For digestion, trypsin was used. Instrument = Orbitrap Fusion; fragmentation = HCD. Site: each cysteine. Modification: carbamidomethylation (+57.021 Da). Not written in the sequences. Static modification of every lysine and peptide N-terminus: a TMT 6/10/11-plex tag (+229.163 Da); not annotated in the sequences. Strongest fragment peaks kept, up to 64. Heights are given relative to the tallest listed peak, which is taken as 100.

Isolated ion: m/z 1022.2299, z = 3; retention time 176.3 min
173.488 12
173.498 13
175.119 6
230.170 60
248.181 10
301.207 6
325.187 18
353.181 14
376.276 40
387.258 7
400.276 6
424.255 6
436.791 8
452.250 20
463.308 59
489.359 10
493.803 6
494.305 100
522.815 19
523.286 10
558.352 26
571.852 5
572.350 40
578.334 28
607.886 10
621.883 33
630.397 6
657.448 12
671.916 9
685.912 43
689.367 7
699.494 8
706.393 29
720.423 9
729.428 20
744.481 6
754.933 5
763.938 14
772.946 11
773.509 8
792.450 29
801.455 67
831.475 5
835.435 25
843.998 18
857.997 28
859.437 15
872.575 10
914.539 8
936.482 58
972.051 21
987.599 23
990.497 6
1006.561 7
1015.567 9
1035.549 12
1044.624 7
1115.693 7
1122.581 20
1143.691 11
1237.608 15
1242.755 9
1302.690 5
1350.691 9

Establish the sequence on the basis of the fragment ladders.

Charge 3+ and m/z 1022.2299 put the neutral mass of the precursor at 3063.668 Da.

y series, C-terminal end first, starting from the mass of water plus a proton (19.018):
y1 376.276: +357.258 = K(+229.16)
y2 463.308: +87.032 = S
y3 578.334: +115.026 = D
y4 706.393: +128.059 = Q
y5 835.435: +129.042 = E
y6 936.482: +101.047 = T
y7 1035.549: +99.067 = V
y8 1122.581: +87.032 = S
y9 1237.608: +115.027 = D
y10 1350.691: +113.083 = L/I
Final y -> MH+: 1713.98 = an unread stretch

b series from the N-terminal end, starting value H+ (1.007):
b2 773.509: +772.502 = perhaps K(+229.16) + W, after taking off the terminal +229.16 (order unknown)
b3 872.575: +99.066 = V
b4 987.599: +115.024 = D
b5 1044.624: +57.025 = G
b6 1143.691: +99.067 = V
b7 1242.755: +99.064 = V

Joining the ladders at b 1242.755 and y 1350.691: 472.24 = an unread stretch

Sequence with mass gaps: {772.502}VDGVV{472.24}LDSVTEQDSK. Mass does not tell L from I, so L stands for either.

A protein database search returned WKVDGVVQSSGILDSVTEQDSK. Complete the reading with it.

The gap of 772.502 is (tmt)-WK(tmt), calculated 772.500.
The gap of 472.24 is QSSGI, calculated 472.228.
The whole peptide comes to 3063.670 Da, against 3063.668 measured.

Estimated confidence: very strong, 98%
Peak assignments: 376.276 is y_1+ | 463.308 is y_2+ | 578.334 is y_3+ | 706.393 is y_4+ | 835.435 is y_5+ | 936.482 is y_6+ | 1035.549 is y_7+ | 1122.581 is y_8+ | 1237.608 is y_9+ | 1350.691 is y_10+ | 773.509 is b_2+ | 387.258 is b_2++ | 872.575 is b_3+ | 436.791 is b_3++ | 987.599 is b_4+ | 494.305 is b_4++ | 1044.624 is b_5+ | 522.815 is b_5++ | 1143.691 is b_6+ | 572.350 is b_6++ | 1242.755 is b_7+ | 621.883 is b_7++ | 685.912 is b_8++ | 729.428 is b_9++ | 772.946 is b_10++ | 801.455 is b_11++ | 857.997 is b_12++ | 914.539 is b_13++ | 972.051 is b_14++ | 1015.567 is b_15++ | 689.367 is y_4-NH3+ | 720.423 is b_9-H2O++ | 763.938 is b_10-H2O++ | 792.450 is b_11-H2O++ | 1006.561 is b_15-H2O++ | 1115.693 is a_6+ | 230.170 is intact tag